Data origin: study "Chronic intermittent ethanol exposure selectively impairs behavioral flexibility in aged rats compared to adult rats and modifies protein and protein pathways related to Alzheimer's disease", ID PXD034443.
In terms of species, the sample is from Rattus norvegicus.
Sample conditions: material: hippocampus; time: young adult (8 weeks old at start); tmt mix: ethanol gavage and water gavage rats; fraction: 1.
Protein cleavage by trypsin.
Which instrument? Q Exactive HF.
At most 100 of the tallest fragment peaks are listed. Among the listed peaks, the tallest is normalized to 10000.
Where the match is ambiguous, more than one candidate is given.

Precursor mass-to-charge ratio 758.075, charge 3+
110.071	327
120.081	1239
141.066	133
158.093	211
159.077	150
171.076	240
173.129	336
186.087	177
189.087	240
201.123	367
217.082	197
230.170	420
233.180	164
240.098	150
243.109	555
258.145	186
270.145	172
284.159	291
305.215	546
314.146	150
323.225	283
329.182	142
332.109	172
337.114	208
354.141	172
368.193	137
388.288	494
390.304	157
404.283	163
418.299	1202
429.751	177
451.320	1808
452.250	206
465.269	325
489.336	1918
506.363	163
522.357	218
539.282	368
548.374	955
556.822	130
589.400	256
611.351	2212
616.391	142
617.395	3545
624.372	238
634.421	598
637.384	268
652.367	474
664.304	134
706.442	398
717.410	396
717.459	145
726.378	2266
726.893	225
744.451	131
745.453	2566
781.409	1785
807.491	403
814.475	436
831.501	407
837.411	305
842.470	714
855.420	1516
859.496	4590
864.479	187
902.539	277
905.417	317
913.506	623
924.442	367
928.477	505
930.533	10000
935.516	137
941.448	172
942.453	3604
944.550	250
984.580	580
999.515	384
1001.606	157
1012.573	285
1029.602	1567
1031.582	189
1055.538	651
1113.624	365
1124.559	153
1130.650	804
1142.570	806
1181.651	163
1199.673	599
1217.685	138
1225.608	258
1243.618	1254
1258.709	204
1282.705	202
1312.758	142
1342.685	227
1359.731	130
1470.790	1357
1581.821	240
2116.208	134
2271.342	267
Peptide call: (+304.21)-LAQQNAVTSLSEDC(+57.02)K(+304.21) (confidence 0.99)
Mods: a TMTpro tag on the N-terminus, carbamidomethylation on C14 and a TMTpro tag on K15; Theoretical neutral mass: 2271.2026 Da; Share of listed intensity explained: 73%; Protein: Protein-tyrosine kinase 2-beta (Ptk2b, P70600); Position in protein: 959-973; Protein's organism: Rattus norvegicus; Neutral mass: 2271.203 Da; Residues the ladder does not order: none
Interpreted peaks:
y1	451.320
y2	611.351
y3	726.378
y4	855.420
y5	942.453
y6	1055.538
y7	1142.570
y8	1243.618
y9	1342.685
b1	418.299
b2	489.336
b3	617.395
b4	745.453
b5	859.496
b6	930.533
b7	1029.602
b8	1130.650
b9	1217.685
y4-H2O	837.411
y5-H2O	924.442
y7-H2O	1124.559
y8-H2O	1225.608
b5-NH3	842.470
b6-NH3	913.506
b7-NH3	1012.573
b8-NH3	1113.624
b9-H2O	1199.673
b10-H2O	1312.758
a1	390.304
a3	589.400
a4	717.459
a5	831.501
a6	902.539
a7	1001.606
internal NA-CO	158.093
internal TS-H2O	171.076
internal VT-CO	173.129
internal NA	186.087
internal TS	189.087
internal VT	201.123
internal SE	217.082
internal QN	243.109
internal QNA	314.146
internal SED	332.109
tag ion	305.215